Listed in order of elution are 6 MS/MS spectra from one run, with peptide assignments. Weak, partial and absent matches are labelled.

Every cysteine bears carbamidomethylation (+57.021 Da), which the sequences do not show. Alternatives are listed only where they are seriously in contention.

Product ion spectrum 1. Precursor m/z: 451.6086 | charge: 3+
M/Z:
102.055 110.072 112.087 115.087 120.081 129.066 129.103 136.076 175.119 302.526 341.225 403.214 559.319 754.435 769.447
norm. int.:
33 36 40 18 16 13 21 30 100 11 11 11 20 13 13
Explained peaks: 175.119 y1; 559.319 y5; 769.447 y7; 341.225 b3; 102.055 imm(E); 112.087 imm(R-NH3)
Putative peptide: RALSRPLAALER (confidence 90%)
PTMs: none | Molecular formula: C58H105N21O16

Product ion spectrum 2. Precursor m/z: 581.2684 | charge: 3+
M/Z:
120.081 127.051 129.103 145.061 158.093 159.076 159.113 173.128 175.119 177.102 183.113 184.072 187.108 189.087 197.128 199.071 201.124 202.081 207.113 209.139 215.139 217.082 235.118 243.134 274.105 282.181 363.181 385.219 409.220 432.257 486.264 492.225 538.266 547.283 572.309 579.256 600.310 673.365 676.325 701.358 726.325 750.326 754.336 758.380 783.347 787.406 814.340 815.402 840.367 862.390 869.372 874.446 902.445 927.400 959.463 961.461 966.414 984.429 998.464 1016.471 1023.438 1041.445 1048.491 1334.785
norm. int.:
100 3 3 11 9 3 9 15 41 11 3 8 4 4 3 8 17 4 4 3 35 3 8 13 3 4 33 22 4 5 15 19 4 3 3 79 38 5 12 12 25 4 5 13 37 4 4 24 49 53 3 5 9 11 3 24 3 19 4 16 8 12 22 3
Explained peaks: 175.119 y1; 363.181 y3; 492.225 y4; 579.256 y5; 726.325 y6; 783.347 y7; 840.367 y8; 927.400 y9; 984.429 y10; 1041.445 y11; 385.219 b3; 486.264 b4; 600.310 b5; 701.358 b6; 758.380 b7; 815.402 b8; 959.463 b10; 1016.471 b11; 158.093 y1-NH3; 966.414 y10-H2O; 1023.438 y11-H2O; 998.464 b11-H2O; 673.365 a6; 787.406 a8; 127.051 int. GS-H2O; 145.061 int. GS; 159.076 int. TG; 184.072 int. GGS-H2O; 189.087 int. DT-CO; 199.071 int. DT-H2O; 202.081 int. GGS; 217.082 int. DT; 274.105 int. SEG; 120.081 imm(F)
Putative peptide: RLDTNTGGSGGFSEGMR (confidence 99%)
PTMs: none | Molecular formula: C69H112N24O27S
Probable co-eluting peptide: ISVGEEDSVAR, 2+, precursor 581.29. Ions: 201.124 b2; 432.257 y4; 547.283 y5; 676.325 y6; 862.390 y8; 961.461 y9; 1048.491 y10

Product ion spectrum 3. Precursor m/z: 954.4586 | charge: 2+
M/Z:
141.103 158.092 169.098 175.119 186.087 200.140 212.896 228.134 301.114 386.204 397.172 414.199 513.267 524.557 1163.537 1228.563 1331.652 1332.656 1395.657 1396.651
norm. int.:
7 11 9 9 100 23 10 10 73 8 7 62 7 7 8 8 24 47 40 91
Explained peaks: 1395.657 y13; 186.087 b2; 301.114 b3; 414.199 b4; 513.267 b5; 1331.652 y13-CH4SO; 397.172 b4-NH3; 158.092 a2; 386.204 a4; 141.103 int. PA-CO; 169.098 int. PA
Putative peptide: NADLVPAPATSFDDM[Oxidation]ISK (confidence 60%)

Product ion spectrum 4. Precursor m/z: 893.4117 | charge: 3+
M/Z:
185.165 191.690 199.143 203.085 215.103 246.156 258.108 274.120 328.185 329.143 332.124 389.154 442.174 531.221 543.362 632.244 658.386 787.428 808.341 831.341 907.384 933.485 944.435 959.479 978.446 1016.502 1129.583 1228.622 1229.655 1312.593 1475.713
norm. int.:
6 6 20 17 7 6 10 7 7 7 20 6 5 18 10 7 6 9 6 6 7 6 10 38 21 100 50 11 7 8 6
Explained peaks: 246.156 y2; 543.362 y5; 658.386 y6; 787.428 y7; 959.479 y9; 1016.502 y10; 1129.583 y11; 203.085 b2; 274.120 b3; 389.154 b4; 531.221 b6; 442.174 b5-H2O; 258.108 int. QE; 329.143 int. AQE
Putative peptide: AMADAAAQEQTGM[Oxidation]SAVLGGDEDALLAR (confidence 90%)
PTMs: oxidation on M13 | Molecular formula: C108H180N32O43S2

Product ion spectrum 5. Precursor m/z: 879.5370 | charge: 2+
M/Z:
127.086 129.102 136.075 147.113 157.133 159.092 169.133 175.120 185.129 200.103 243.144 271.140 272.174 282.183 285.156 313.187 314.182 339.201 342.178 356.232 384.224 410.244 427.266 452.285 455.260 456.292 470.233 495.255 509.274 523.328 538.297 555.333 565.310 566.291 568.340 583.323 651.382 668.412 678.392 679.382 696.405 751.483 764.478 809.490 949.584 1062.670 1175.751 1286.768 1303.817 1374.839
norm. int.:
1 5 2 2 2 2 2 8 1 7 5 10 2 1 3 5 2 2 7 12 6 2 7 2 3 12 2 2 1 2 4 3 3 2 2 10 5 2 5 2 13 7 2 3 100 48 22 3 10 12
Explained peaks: 175.120 y1; 456.292 y4; 751.483 y7; 949.584 y9; 1062.670 y10; 1175.751 y11; 1303.817 y12; 1374.839 y13; 285.156 b4; 384.224 b5; 455.260 b6; 583.323 b7; 696.405 b8; 809.490 b9; 523.328 y10-NH3^2; 1286.768 y12-NH3; 565.310 b7-H2O; 566.291 b7-NH3; 678.392 b8-H2O; 679.382 b8-NH3; 356.232 a5; 427.266 a6; 668.412 a8; 157.133 int. LA-CO; 185.129 int. LA; 200.103 int. AQ; 271.140 int. GGGV; 282.183 int. PLA; 313.187 int. AQI; 452.285 int. QILP
Putative peptide: LGGGVAQILPTPVVPLAR (confidence 50%); LGGGVAQILPTPVVPIAR (confidence 50%)
I/L variants: identical fragment masses.

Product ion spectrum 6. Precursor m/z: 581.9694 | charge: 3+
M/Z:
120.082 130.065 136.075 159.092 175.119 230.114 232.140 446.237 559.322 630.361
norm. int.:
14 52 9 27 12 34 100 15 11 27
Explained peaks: 175.119 y1; 232.140 y2; 446.237 y4; 559.322 y5; 630.361 y6; 230.114 b2; 159.092 imm(W)
Putative peptide: TQLDRWWQAIVDGR (confidence 90%)
PTMs: none | Molecular formula: C78H118N24O22

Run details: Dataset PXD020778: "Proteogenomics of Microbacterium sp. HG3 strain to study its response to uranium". Taxonomy: Microbacterium sp. Conditions of this sample: strain: HG3. Proteins were subjected to digestion with trypsin. MS used: Q Exactive HF.